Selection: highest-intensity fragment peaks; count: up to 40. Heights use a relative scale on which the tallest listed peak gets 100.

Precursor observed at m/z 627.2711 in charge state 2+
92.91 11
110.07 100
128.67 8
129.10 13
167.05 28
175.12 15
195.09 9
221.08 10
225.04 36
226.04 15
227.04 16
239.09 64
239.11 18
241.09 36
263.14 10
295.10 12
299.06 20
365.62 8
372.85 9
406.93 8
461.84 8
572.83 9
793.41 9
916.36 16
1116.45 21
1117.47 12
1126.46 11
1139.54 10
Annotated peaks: imm(H) = 110.07, b2 = 239.11, b8 = 916.36, y1 = 175.12
Candidates: {"HTVSC[Carbamidomethyl]EAMYR": "probable, 90%"}
Modifications: carbamidomethylation on C5; Chemical formula: C51H80N16O17S2; Theoretical neutral mass: 1252.5329 Da; Error: -4.2 ppm; Share of listed intensity explained: 28%; Bonds covered: 3 of 9; Precursor neutral mass: 1252.528 Da

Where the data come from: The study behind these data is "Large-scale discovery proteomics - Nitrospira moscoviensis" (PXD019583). Sample source (organism): Nitrospira moscoviensis. Conditions of this sample: run type: fraction series; strain: M-1; genome: NZ_CP011801.1; material: cells; medium: NOB mineral salts medium with nitrite; setting: membrane bioreactor, steady state; extract: soluble protein fraction, high pH reversed-phase fractionated; fraction: high pH fraction 8. The protease used was trypsin. Instrument: Q Exactive.